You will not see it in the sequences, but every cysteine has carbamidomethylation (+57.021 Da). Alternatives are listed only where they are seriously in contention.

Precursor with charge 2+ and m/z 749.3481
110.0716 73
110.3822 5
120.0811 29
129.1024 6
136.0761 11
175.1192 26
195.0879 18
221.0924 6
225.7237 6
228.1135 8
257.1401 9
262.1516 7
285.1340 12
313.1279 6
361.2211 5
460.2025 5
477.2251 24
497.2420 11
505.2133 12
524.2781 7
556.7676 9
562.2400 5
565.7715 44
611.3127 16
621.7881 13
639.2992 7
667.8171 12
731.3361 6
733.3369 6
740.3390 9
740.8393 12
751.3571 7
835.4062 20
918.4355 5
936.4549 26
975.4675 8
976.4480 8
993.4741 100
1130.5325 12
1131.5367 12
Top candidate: YGFHGTSHSYVSR
Reliability: 99%
Molecular formula: C67H92N20O20 | Theoretical neutral mass: 1496.6797 Da | Mass error: +1.3 ppm | Bonds covered: 11 of 12 | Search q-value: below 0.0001 | Measured neutral mass: 1496.682 Da
Annotated peaks: y1+ 175.1192, y2+ 262.1516, y3+ 361.2211, y4+ 524.2781, y5+ 611.3127, y7+ 835.4062, y8+ 936.4549, y9+ 993.4741, y9++ 497.2420, y10+ 1130.5325, y10++ 565.7715, y11++ 639.2992, y12++ 667.8171, b2+ 221.0924, b5+ 562.2400, y8-H2O+ 918.4355, y9-H2O+ 975.4675, y9-NH3+ 976.4480, y10-H2O++ 556.7676, p-H2O++ 740.3390, p-NH3++ 740.8393, int(HG) 195.0879, int(FH-CO) 257.1401, int(FH) 285.1340, imm H 110.0716, imm F 120.0811, imm Y 136.0761, y10+ iso1 1131.5367

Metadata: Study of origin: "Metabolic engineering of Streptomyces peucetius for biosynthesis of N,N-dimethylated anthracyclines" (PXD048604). Sample origin: Streptomyces peucetius subsp. caesius. Biomass lysed in SDS buffer, chloroform-methanol precipitation, RapiGest, DTT/iodoacetamide, trypsin digestion, StageTip C18 desalting; nanoLC (HSS T3 C18) on Q Exactive HF, positive DDA, MaxQuant LFQ. The proteins underwent trypsin digestion. Fragmentation was carried out by HCD, with Q Exactive HF as the instrument.